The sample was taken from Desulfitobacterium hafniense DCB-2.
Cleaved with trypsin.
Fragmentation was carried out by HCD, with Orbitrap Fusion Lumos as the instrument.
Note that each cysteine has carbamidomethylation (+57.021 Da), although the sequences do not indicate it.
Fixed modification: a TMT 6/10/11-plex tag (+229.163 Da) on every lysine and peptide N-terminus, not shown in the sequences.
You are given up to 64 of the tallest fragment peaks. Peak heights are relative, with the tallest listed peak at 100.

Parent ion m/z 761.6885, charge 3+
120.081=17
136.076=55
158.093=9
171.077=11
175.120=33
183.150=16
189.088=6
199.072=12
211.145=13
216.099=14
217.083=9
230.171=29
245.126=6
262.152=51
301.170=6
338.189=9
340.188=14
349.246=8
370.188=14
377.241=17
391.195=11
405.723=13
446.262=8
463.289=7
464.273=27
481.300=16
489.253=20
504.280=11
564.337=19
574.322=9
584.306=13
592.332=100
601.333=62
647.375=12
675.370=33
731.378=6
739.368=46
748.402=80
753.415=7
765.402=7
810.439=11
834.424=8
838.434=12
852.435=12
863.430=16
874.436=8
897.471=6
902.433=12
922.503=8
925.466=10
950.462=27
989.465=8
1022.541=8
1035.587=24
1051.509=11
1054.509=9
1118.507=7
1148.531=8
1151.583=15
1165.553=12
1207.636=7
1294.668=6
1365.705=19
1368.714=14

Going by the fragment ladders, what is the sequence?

The precursor at m/z 761.6885 with charge 3+ has a neutral mass of 2282.044 Da.

Start at 19.018 (water plus a proton) and follow the y series from the C-terminus:
y1 175.120: +156.102 = R
y2 262.152: +87.032 = S
y3 391.195: +129.043 = E
y4 504.280: +113.085 = L/I
y5 601.333: +97.053 = P
y6 748.402: +147.069 = F
y7 863.430: +115.028 = D
y8 950.462: +87.032 = S
y9 1051.509: +101.047 = T
y10 1165.553: +114.044 = N
Taking the last y ion from MH+ leaves 1117.50 = a gap that this step does not resolve

For the b series, read from the N-terminus and start from a proton (1.007):
b1 377.241: +376.234 = F with the terminal +229.16
b2 464.273: +87.032 = S
b3 592.332: +128.059 = Q
b4 739.368: +147.036 = M(+15.99)
b5 902.433: +163.065 = Y
b6 989.465: +87.032 = S
b7 1118.507: +129.042 = E

The matching sequence is FSQM[Oxidation]YSENTSDFPLESR, which has a calculated mass of 2282.036 Da. Note that the steps do not separate L from I.

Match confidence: confident, 99%
Marked peaks: 120.08 (immonium F) | 136.08 (immonium Y) | 158.09 (y_1-NH3+) | 171.08 (int TS-H2O) | 175.12 (y_1+) | 183.15 (int PL-CO) | 189.09 (int TS) | 199.07 (int SE-H2O) | 211.15 (int PL) | 216.10 (int SQ) | 217.08 (int SE) | 230.17 (intact tag) | 245.13 (y_2-NH3+) | 262.15 (y_2+) | 301.17 (y_5++) | 340.19 (int PLE) | 349.25 (a_1+) | 377.24 (b_1+) | 391.20 (y_3+) | 446.26 (b_2-H2O+) | 464.27 (b_2+) | 504.28 (y_4+) | 564.34 (a_3+) | 574.32 (b_3-H2O+) | 584.31 (y_5-NH3+) | 592.33 (b_3+) | 601.33 (y_5+) | 675.37 (b_4-CH4SO+) | 731.38 (y_6-NH3+) | 739.37 (b_4+) | 748.40 (y_6+) | 838.43 (b_5-CH4SO+) | 863.43 (y_7+) | 874.44 (a_5+) | 902.43 (b_5+) | 925.47 (b_6-CH4SO+) | 950.46 (y_8+) | 989.47 (b_6+) | 1051.51 (y_9+) | 1054.51 (b_7-CH4SO+) | 1118.51 (b_7+) | 1148.53 (y_10-NH3+) | 1165.55 (y_10+)